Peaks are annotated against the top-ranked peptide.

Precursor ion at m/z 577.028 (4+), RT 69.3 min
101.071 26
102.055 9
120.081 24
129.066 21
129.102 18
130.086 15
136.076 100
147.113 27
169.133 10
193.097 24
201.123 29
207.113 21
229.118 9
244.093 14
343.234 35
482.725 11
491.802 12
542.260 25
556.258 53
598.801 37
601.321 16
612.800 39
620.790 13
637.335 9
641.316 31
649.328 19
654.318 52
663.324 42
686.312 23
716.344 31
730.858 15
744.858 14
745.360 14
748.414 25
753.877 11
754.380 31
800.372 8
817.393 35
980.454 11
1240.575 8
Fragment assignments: immonium E (102.055), immonium F (120.081), y1-H2O (129.102), y1-NH3 (130.086), immonium Y (136.076), y1 (147.113), NE internal (244.093), y3 (343.234), b8^2 (482.725), b9^2 (556.258), y5 (601.321), b10^2 (612.800), y16^3 (654.318), b11^2 (663.324), y6 (716.344), b12^2 (744.858), b12^2+i (745.360), y7-NH3 (800.372), y7 (817.393), y8 (980.454)
Possible peptides:
1. TNERRGFCFITYTDEEPVK - 99%
Modified residues: none
Chemical formula: C101H153N27O33S
Bond coverage: 10 of 18
Protein: Heterogeneous nuclear ribonucleoprotein D-like (Hnrnpdl, Q9Z130)
Protein positions: 151-169
Species: Mus musculus
Precursor neutral mass: 2304.083 Da

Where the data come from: Sampled organism(s): Mus musculus. Conditions of this sample: strain: C57BL/10J; extract: SDS lysate, MED FASP LysC and trypsin digest. Digest: trypsin. MS instrument: Q Exactive HF | fragmentation: HCD.